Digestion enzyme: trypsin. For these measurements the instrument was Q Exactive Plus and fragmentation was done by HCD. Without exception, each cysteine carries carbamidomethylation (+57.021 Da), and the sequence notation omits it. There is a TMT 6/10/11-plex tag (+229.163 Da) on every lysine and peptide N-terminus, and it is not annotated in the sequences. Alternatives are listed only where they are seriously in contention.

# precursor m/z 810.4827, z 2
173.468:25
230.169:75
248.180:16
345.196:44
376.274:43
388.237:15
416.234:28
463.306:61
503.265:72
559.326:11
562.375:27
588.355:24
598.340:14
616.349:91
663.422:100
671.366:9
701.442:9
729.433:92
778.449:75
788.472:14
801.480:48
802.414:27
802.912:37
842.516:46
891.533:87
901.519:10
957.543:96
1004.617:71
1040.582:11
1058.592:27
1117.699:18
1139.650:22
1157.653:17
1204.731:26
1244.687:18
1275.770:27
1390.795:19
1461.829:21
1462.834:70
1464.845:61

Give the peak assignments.
376.274 = y1 | 463.306 = y2 | 562.375 = y3 | 663.422 = y4 | 778.449 = y5 | 891.533 = y6 | 1004.617 = y7 | 1117.699 = y8 | 1204.731 = y9 | 1275.770 = y10 | 345.196 = b1 | 416.234 = b2 | 503.265 = b3 | 616.349 = b4 | 729.433 = b5 | 842.516 = b6 | 957.543 = b7 | 1058.592 = b8 | 1157.653 = b9 | 1244.687 = b10 | 598.340 = b4-H2O | 1040.582 = b8-H2O | 1139.650 = b9-H2O | 388.237 = a2 | 588.355 = a4 | 701.442 = a5 | 801.480 = p-H2O++ | 230.169 = intact tag

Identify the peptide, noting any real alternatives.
{"DASIILDTVSK": 0.99}

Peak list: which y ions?
y1, y2, y3, y4, y5, y6, y7, y8, y9 and y10.

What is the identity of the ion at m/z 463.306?
The peak at m/z 463.306 is assigned to y2, which represents the last 2 residues (SK), charge 1+.